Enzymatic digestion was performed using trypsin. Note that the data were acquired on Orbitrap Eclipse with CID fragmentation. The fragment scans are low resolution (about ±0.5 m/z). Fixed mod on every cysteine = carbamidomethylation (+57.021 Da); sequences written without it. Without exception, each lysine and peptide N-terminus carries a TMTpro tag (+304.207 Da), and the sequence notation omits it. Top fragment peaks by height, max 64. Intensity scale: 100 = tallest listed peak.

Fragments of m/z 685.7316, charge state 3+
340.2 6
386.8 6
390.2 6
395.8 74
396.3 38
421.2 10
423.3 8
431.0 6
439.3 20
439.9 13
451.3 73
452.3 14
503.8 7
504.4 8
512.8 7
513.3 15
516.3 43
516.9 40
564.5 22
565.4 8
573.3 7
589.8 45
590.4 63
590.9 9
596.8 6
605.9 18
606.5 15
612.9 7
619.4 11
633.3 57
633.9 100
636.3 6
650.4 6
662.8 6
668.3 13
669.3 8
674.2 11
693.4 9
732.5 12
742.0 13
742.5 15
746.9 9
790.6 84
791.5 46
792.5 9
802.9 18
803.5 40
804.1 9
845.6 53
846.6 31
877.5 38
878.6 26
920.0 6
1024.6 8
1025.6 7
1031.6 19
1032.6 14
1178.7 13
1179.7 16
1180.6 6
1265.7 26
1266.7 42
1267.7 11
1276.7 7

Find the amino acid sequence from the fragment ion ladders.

The neutral mass calculated from the precursor m/z 685.7316 and charge 3+ is 2054.173 Da.

In the y series, reading runs from the C-terminus and begins at water plus a proton (19.018):
y1 451.3: +432.3 = K(+304.21)
y2 564.5: +113.2 = L/I
y3 693.4: +128.9 = E
y4 790.6: +97.2 = P
y5 877.5: +86.9 = S
y6 1024.6: +147.1 = F
Gap between the last y ion and the whole peptide (MH+): 1030.6 = a gap, not read here

The b ions, taken from the N-terminus, build up from a proton (1.007):
b? 619.4: +618.4 = a mass that would fit Q + W, after taking off the terminal +304.21
b? 732.5: +113.1 = L/I
b? 845.6: +113.1 = L/I
b? 1031.6: +186.0 = W
b? 1178.7: +147.1 = F
b? 1265.7: +87.0 = S

Reading, N- to C-terminus: [618.4]LLWFSPELK (unresolved stretches are given as masses). I and L are not distinguished.

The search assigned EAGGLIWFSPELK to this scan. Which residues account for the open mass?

- (+304.21)-EAGG: calculated 618.330, observed 618.4
The whole peptide comes to 2054.170 Da, against 2054.173 measured.

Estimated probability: 0.99
Marked peaks:
- 395.8: y4^2
- 423.3: b6^2
- 439.3: y5^2
- 451.3: y1
- 452.3: y1+i
- 503.8: y6-18^2
- 513.3: y6^2
- 516.3: b7^2
- 564.5: y2
- 565.4: y2+i
- 589.8: b8^2
- 596.8: y7-18^2
- 605.9: y7^2
- 619.4: b4
- 633.3: b9^2
- 693.4: y3
- 732.5: b5
- 746.9: b11^2
- 790.6: y4
- 791.5: y4+i
- 845.6: b6
- 846.6: b6+i
- 877.5: y5
- 878.6: y5+i
- 1024.6: y6
- 1031.6: b7
- 1032.6: b7+i
- 1178.7: b8
- 1265.7: b9